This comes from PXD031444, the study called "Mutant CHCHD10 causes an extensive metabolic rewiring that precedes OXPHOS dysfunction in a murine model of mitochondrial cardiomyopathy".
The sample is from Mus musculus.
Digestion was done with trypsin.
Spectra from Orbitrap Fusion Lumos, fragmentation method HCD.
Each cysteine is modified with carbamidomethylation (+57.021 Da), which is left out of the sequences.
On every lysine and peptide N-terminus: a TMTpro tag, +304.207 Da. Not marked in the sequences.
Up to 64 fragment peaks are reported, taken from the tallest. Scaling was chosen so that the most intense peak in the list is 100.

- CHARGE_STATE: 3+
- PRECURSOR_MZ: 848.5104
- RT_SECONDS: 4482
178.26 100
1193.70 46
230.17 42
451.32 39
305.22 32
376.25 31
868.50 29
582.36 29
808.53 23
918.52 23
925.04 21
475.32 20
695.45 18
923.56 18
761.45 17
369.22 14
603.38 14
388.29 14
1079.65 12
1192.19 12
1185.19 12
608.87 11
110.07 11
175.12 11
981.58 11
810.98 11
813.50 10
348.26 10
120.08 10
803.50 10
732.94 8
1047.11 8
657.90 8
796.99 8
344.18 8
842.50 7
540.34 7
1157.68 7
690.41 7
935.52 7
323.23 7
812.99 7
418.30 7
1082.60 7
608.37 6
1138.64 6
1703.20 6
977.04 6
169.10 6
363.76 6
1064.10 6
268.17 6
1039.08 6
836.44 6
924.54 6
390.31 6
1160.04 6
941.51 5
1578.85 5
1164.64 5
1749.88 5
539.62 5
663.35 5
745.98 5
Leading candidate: AVQSLDKNGVDLLMK (prob. 0.99)
Formula: C94[13C]21H198N22[15N]6O32S | Mass error: +4.7 ppm | Bonds covered: 14 of 14 | Protein: Actin-related protein 2/3 complex subunit 5 (Arpc5, Q9CPW4) | Position in protein: 94-108 | Organism: Mus musculus | Precursor neutral mass: 2542.509 Da | Order not shown by the fragments: none
Peak assignments: cleaved tag at 305.22, a1 at 348.26, b1 at 376.25, y1 at 451.32, b2 at 475.32, y2 at 582.36, b3 at 603.38, b4 at 690.41, y3 at 695.45, b8^2 at 732.94, b9^2 at 761.45, b5 at 803.50, y4 at 808.53, b10^2 at 810.98, y9^2 at 813.50, precursor-H2O^3 at 842.50, b11^2 at 868.50, b6 at 918.52, y5 at 923.56, b12^2 at 925.04, b13^2 at 981.58, b14^2 at 1047.11, y7 at 1079.65, y8 at 1193.70